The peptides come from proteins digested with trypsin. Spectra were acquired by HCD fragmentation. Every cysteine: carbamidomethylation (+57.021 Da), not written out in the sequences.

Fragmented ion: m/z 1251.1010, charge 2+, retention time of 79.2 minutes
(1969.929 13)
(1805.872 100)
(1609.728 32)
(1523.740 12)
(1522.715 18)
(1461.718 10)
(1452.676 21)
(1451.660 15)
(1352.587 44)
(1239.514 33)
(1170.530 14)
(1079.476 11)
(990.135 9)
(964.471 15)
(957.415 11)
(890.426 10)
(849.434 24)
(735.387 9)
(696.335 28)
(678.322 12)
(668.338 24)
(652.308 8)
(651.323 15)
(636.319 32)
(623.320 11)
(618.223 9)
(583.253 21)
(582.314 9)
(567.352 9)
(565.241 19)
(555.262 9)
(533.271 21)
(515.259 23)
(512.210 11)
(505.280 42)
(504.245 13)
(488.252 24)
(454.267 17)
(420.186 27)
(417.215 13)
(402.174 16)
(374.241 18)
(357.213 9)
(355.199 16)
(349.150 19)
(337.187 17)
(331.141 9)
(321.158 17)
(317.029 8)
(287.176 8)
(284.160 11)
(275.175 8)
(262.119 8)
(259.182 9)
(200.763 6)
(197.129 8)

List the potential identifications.
ALSGGFYPVSAVLCDDNVMMNIK, high, 99%

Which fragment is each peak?
mz,ion
197.129,int PV
262.119,int GGF
284.160,int PVS
349.150,int SGGF
355.199,int PVSA
357.213,y3-NH3
374.241,y3
454.267,int PVSAV
488.252,y4-NH3
505.280,y4
515.259,b6-H2O
533.271,b6
567.352,int PVSAVL
636.319,y5
668.338,a7
678.322,b7-H2O
696.335,b7
735.387,y6
849.434,y7
964.471,y8
1079.476,y9
1239.514,y10
1352.587,y11
1451.660,y12
1452.676,y12 isotope
1522.715,y13
1609.728,y14
1805.872,y16

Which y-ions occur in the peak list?
y3, y4, y5, y6, y7, y8, y9, y10, y11, y12, y13, y14 and y16.